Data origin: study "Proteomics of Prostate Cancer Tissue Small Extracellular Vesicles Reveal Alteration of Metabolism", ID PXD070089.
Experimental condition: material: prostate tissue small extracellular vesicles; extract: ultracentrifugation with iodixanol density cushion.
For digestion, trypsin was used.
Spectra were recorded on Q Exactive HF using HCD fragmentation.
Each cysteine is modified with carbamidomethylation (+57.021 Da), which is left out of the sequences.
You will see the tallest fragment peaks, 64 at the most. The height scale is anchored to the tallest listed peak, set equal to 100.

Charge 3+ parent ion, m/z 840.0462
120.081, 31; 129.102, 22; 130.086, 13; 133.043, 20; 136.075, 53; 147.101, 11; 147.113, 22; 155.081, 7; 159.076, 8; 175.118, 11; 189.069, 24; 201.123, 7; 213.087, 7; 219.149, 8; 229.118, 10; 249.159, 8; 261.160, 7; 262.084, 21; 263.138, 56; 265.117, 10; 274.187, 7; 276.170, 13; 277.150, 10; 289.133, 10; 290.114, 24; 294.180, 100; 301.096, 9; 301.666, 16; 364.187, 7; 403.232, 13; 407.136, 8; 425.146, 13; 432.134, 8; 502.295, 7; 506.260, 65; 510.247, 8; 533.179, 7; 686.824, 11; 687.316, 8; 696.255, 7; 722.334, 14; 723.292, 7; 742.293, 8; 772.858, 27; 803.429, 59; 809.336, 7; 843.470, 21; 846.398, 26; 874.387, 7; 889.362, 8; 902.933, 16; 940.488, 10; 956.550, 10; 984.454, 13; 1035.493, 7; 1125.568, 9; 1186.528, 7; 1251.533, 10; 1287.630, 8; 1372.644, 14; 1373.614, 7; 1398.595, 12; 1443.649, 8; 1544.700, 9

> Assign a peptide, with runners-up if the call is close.
MGTCTYLFTASCGQHPSLPDFK - secure, 99%

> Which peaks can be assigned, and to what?
F immonium 120.081
y1-H2O 129.102
y1-NH3 130.086
C(cam) immonium 133.043
Y immonium 136.075
y1 147.113
GT internal 159.076
b2 189.069
SL internal 201.123
PD internal 213.087
LF internal 261.160
TC internal 262.084
TY internal 265.117
y2-H2O 276.170
y2-NH3 277.150
b3 290.114
y2 294.180
y5-NH3++ 301.666
CTY-H2O internal 407.136
CTY internal 425.146
b4-H2O 432.134
y4 506.260
b5-H2O 533.179
y12++ 686.824
b6-H2O 696.255
y13++ 722.334
y14++ 772.858
y7 803.429
b7-H2O 809.336
y15++ 846.398
y16++ 902.933
y8 940.488
y17++ 984.454
y10 1125.568
b21++ 1186.528
y12 1372.644
y13 1443.649
y14 1544.700